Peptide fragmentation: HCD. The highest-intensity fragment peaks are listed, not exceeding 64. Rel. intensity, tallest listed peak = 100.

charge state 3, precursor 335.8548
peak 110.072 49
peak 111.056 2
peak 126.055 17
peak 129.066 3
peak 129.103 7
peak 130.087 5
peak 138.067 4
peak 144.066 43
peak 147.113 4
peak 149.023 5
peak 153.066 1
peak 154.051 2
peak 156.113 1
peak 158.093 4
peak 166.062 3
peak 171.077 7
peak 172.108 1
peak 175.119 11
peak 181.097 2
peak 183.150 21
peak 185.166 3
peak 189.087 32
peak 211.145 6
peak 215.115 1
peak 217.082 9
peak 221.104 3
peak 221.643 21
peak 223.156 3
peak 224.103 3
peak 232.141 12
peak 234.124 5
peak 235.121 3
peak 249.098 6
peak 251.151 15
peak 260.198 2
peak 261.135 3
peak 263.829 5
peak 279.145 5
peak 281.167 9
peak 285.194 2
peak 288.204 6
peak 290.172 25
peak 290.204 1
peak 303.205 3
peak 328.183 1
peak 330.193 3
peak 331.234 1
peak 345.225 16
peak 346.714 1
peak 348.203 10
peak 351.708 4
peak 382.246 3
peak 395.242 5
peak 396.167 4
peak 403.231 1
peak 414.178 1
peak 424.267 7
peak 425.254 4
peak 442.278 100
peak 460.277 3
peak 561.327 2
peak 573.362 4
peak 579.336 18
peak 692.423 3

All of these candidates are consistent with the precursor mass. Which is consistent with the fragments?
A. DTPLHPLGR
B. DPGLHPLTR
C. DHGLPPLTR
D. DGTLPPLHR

The peptide is DTPLHPLGR (A). How many b and y ions does each candidate match? 11 for A, 1 for B, 1 for C and 2 for D.

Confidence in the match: 99%
Ions assigned:
| m/z | ion |
|---|---|
| 175.119 | y1 |
| 232.141 | y2 |
| 345.225 | y3 |
| 442.278 | y4 |
| 221.643 | y4++ |
| 579.336 | y5 |
| 290.172 | y5++ |
| 692.423 | y6 |
| 346.714 | y6++ |
| 395.242 | y7++ |
| 263.829 | y7+++ |
| 217.082 | b2 |
| 158.093 | y1-NH3 |
| 215.115 | y2-NH3 |
| 424.267 | y4-H2O |
| 425.254 | y4-NH3 |
| 189.087 | a2 |
| 183.150 | int(PL-CO) |
| 211.145 | int(PL) |
| 223.156 | int(LH-CO) |
| 235.121 | int(HP) |
| 251.151 | int(LH) |
| 348.203 | int(PLH) |
| 110.072 | imm H |